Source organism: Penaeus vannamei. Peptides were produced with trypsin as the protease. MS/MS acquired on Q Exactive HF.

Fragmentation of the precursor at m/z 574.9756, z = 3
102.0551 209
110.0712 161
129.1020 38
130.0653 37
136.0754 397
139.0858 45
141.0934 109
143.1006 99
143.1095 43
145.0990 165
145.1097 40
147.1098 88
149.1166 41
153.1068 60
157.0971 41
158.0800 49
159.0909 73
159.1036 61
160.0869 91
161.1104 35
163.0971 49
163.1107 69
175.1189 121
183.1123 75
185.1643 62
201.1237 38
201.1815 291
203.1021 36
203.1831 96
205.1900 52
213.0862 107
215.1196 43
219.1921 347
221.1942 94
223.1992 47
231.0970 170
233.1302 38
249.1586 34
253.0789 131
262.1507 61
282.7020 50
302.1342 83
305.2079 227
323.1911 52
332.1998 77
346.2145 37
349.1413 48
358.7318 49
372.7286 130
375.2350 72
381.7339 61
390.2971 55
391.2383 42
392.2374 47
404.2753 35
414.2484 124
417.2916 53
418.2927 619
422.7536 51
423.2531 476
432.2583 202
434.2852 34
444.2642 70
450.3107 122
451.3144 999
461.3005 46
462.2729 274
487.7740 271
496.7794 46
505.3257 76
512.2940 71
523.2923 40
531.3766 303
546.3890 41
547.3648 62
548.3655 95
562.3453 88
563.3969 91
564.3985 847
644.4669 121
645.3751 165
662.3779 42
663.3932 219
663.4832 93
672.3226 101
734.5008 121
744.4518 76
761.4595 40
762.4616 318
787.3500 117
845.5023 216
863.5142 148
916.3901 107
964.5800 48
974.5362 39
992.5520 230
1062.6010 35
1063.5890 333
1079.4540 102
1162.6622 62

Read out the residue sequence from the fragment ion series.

Charge 3+ and m/z 574.9756 put the neutral mass of the precursor at 1721.905 Da.

y ladder from the C-terminus, baseline water + proton = 19.018:
y1 175.1189: +156.1011 = R
y3 375.2350: +200.1161 = a gap, perhaps L/I + S, or T + V
y4 512.2940: +137.0590 = H
y5 672.3226: +160.0286 = C(+57.02)
y6 787.3500: +115.0274 = D
y7 916.3901: +129.0401 = E
y8 1079.4540: +163.0639 = Y
End of the y ladder to MH+: 643.46 = residues left unassigned

The b series is read from the N-terminus and starts from a proton (1.007):
b1 418.2927: +417.2854 = L/I with the terminal +304.21
b2 531.3766: +113.0839 = L/I
b3 644.4669: +113.0903 = L/I

Together the steps give (itraq8)-LLLYEDC(cam)H[gap 200.1161]R, with each open stretch written as its mass. L = Leu or Ile.

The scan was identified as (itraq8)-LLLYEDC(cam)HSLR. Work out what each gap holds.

200.1161: SL, 200.116 by calculation
Peptide mass: 1721.908 Da (calculated).

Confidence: 99%
Assigned peaks: imm E 102.0551, imm H 110.0712, imm Y 136.0754, y1 175.1189, y3 375.2350, a1 390.2971, b1 418.2927, y4 512.2940, b2 531.3766, b3 644.4669, y5 672.3226, y6 787.3500, y7 916.3901, y8 1079.4540